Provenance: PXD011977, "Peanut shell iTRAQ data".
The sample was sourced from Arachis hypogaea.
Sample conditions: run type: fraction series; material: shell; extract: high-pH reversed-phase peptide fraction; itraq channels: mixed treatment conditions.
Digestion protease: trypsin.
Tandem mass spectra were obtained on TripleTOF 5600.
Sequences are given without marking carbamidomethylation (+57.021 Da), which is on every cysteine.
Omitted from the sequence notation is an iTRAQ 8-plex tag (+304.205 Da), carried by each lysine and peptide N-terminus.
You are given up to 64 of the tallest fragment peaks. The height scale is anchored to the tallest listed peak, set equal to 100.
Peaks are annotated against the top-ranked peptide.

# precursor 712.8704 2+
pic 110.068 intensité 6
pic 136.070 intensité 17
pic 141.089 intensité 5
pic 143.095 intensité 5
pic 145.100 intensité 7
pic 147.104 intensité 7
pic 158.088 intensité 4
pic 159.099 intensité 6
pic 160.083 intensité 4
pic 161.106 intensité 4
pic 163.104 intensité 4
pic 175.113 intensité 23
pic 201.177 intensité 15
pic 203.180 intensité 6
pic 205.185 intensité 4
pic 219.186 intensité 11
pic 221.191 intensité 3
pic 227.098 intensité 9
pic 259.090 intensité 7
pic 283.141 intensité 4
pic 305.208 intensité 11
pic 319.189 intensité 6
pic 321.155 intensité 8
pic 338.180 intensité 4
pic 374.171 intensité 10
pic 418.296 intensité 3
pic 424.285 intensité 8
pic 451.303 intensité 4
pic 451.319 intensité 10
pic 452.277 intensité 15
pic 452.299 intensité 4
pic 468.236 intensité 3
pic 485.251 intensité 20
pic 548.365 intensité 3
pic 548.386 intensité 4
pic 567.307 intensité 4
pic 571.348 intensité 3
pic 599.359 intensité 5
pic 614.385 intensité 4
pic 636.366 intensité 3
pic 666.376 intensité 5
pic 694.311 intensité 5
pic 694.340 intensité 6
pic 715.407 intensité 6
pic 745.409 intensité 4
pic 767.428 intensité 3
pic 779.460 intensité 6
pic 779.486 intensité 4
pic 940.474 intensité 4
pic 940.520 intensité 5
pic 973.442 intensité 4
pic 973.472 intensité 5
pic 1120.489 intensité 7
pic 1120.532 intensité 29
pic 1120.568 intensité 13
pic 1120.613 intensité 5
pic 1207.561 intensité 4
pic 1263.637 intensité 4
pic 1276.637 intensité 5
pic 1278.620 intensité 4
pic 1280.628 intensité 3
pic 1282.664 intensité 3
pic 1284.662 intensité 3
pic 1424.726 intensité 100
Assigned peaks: [(321.155, "y2-NH3"), (338.180, "y2"), (424.285, "a1"), (452.277, "b1"), (485.251, "y3"), (571.348, "a2"), (599.359, "b2"), (694.311, "y5-NH3"), (940.474, "b5"), (973.442, "y7"), (1424.726, "parent")]
Plausible peptides:
- FFDPEFYR (probable, 90%)
Modified residues: only the fixed ones | Molecular formula: C63[13C]7H93N14[15N]O17 | Calculated monoisotopic mass: 1423.7079 Da | Precursor mass error: +12.9 ppm | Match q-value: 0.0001 | Measured neutral mass: 1423.726 Da